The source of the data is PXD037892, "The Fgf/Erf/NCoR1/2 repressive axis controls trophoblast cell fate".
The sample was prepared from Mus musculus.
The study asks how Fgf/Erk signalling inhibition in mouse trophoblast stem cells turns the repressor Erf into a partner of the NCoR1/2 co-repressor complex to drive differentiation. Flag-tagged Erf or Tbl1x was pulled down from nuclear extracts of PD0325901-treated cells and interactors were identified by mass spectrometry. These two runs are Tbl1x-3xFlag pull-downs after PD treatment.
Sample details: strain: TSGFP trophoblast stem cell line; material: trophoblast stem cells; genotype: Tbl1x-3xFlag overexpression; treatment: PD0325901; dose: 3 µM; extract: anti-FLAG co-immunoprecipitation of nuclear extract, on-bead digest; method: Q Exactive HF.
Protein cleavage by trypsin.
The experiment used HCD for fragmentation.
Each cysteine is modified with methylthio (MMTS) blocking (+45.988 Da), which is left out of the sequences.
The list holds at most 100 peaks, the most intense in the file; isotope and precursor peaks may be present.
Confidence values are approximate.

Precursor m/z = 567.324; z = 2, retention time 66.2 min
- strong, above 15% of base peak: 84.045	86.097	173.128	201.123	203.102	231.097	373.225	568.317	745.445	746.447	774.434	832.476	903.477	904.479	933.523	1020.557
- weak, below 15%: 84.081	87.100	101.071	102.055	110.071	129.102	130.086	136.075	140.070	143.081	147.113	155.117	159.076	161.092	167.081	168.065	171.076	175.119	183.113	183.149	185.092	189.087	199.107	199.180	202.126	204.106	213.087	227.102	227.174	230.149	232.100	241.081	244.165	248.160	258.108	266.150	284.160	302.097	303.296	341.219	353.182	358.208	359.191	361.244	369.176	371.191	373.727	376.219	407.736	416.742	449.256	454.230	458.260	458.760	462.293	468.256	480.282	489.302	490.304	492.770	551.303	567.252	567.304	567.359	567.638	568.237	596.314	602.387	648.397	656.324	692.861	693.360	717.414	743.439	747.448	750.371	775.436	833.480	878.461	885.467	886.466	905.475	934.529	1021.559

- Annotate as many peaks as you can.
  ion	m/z
imm K-NH3	84.081
imm L/I	86.097
imm L/I+i	87.100
y1-H2O	129.102
y1-NH3	130.086
y1	147.113
int(ST-CO)	161.092
int(SP-H2O)	167.081
int(ST-H2O)	171.076
a2	173.128
b2-H2O	183.113
int(SP)	185.092
int(ST)	189.087
b2	201.123
b2+i	202.126
y2-H2O	230.149
y2	248.160
b3-H2O	284.160
y3	361.244
b4-H2O	371.191
y7^2	373.225
y7^2+i	373.727
y8-H2O^2	407.736
y8^2	416.742
y9-H2O^2	458.260
y9-H2O^2+i	458.760
y4	462.293
y6	648.397
y7	745.445
y7+i	746.447
y7+2i	747.448
y8	832.476
y8+i	833.480
y9	933.523
y9+i	934.529
y10	1020.557
y10+i	1021.559

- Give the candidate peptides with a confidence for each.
    ISTSPSVTLTK | 0.99